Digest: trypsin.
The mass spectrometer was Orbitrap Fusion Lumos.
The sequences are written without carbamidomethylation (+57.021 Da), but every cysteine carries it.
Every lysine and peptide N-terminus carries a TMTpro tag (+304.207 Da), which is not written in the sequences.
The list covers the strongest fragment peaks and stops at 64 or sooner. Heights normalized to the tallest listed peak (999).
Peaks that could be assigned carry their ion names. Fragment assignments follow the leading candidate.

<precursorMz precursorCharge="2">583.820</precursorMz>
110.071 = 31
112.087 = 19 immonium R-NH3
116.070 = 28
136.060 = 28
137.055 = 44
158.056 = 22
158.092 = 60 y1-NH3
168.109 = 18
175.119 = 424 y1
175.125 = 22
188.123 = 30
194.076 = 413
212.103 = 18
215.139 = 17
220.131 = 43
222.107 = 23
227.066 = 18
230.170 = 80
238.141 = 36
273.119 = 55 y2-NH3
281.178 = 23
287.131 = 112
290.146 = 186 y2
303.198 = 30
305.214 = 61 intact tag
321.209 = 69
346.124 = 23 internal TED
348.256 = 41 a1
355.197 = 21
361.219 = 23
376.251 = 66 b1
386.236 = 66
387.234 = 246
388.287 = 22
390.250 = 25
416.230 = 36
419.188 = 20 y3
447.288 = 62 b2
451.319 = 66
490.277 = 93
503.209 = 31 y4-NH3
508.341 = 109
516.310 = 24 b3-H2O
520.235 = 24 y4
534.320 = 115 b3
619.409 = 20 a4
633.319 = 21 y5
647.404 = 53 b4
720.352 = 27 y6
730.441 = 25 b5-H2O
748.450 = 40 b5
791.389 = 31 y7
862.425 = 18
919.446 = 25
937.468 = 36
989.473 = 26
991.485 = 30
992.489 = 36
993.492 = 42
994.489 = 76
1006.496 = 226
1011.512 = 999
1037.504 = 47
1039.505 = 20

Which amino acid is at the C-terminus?
R, that is, arginine.

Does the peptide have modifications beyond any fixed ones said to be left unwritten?
No, there is none to report.

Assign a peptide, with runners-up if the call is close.
AASLTEDR
Assignment confidence: very strong, 99%

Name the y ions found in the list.
y1, y2, y3, y4, y5, y6 and y7.